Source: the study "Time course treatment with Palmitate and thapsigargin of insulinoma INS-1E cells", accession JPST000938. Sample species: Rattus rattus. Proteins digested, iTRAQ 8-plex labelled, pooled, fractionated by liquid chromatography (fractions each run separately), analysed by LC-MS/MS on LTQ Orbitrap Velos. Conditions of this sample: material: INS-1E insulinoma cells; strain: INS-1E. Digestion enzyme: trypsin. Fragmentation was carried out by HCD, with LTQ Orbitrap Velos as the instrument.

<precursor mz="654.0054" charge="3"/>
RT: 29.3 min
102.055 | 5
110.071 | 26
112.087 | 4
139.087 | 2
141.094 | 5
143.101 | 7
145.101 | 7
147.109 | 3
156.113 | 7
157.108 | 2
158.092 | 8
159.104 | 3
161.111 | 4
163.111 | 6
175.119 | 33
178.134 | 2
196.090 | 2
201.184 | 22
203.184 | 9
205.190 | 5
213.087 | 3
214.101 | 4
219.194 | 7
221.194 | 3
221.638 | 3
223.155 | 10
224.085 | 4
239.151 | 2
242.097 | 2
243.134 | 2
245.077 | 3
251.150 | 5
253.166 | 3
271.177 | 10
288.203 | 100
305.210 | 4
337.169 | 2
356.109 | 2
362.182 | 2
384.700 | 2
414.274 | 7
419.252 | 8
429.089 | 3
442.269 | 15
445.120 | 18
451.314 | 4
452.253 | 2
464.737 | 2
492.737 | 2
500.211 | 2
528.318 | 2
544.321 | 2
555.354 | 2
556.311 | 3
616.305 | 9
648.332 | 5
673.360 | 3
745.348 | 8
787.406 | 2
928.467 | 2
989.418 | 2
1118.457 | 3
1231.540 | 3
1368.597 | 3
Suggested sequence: (itraq8)-HIEEDEVRSSADLR, secure
PTMs: an iTRAQ 8-plex tag on the N-terminus; Formula: C74[13C]7H134N25[15N]O30; Monoisotopic mass: 1958.9964 Da; Precursor error: -1.1 ppm; Matched intensity: 53%; Precursor neutral mass: 1958.994 Da
Assigned peaks: imm E 102.055, imm H 110.071, imm R-NH3 112.087, y1-H2O 157.108, y1-NH3 158.092, y1 175.119, b1^2+ 221.638, int IE 243.134, int ED 245.077, y2-NH3 271.177, y2 288.203, cleaved tag 305.210, a1 414.274, b1 442.269, y8^2+ 452.253, b5^2+ 464.737, b2 555.354, y6 648.332, y7-NH3 787.406, b5 928.467